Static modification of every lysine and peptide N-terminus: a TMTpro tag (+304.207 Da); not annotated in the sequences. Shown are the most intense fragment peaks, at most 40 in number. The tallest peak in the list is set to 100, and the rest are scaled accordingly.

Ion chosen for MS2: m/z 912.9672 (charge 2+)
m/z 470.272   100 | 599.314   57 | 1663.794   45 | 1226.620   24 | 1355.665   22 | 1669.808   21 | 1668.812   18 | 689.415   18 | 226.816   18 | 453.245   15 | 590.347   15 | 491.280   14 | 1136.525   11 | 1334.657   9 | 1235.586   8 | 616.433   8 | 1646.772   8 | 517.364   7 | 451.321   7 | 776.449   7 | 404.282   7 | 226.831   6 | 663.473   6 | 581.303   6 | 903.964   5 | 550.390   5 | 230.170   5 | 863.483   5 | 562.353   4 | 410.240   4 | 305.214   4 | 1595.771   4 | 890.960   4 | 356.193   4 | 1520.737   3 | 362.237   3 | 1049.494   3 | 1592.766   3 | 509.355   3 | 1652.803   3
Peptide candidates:
1. GEVVSSTFDEPPTR, confident
Modifications: only the fixed ones
Chemical formula: C73[13C]7H126N18[15N]2O28
Mass error: -1.5 ppm
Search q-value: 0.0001
Protein: Transcription termination factor Rho (rho, Q6MRL2)
Position in protein: 386-399
Species: Bdellovibrio bacteriovorus
Precursor neutral mass: 1823.920 Da
Residues whose order the peaks leave open: T7-D9, P11-R14
Peaks accounted for:
  470.272 y4
  599.314 y5
  1226.620 b9
  1355.665 b10
  689.415 b4
  453.245 y4-NH3
  590.347 b3
  491.280 b2
  1136.525 y10
  1334.657 y12
  1235.586 y11
  776.449 b5
  581.303 y5-H2O
  903.964 p-H2O++
  863.483 b6
  562.353 a3
  305.214 cleaved tag
  356.193 y3-NH3
  362.237 b1
  1049.494 y9

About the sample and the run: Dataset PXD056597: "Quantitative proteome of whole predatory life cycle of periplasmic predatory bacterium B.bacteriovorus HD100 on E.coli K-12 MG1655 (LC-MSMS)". Species sampled: Bdellovibrio bacteriovorus HD100. Cleaved with trypsin. Tandem mass spectra were obtained on Orbitrap Fusion Lumos.